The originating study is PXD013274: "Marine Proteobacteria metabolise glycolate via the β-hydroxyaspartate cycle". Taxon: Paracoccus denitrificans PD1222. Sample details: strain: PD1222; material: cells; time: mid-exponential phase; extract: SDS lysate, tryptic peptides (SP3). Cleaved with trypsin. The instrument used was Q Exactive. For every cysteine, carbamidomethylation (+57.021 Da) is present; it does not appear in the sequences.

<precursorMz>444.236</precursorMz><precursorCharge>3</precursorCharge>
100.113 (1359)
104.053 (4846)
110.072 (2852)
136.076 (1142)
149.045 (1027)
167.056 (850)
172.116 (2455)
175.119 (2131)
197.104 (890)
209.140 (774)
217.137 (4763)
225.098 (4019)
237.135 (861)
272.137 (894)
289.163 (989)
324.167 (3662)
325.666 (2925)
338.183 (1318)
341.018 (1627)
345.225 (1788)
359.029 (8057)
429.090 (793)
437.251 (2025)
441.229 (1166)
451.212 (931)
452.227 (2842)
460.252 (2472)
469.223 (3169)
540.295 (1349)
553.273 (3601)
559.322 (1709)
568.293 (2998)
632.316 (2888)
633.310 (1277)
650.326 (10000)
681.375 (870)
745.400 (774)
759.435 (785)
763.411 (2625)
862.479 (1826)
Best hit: MISHVLPTYNR
Conf.: 99%
Modifications: none
Chemical formula: C59H95N17O16S
Calculated mass: 1329.6863 Da
Matched intensity: 74%
Bonds covered: 7 of 10
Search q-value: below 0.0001
Taxon: Paracoccus denitrificans
Annotated peaks:
mz,ion
104.053,imm M
110.072,imm H
136.076,imm Y
175.119,y1
197.104,int SH-CO
209.140,int HV-CO
217.137,a2
225.098,int SH
237.135,int HV
272.137,y2-NH3
289.163,y2
324.167,int SHV
325.666,y5++
338.183,int ISH
437.251,int ISHV
441.229,a4
451.212,b4-H2O
452.227,y3
469.223,b4
540.295,a5
553.273,y4
568.293,b5
632.316,y5-H2O
650.326,y5
681.375,b6
745.400,y6-H2O
763.411,y6
862.479,y7
Further peaks fit a co-eluting peptide: ESLVDGIR (2+, m/z 444.74): y3 345.225, y4 460.252, y5 559.322, y7 759.435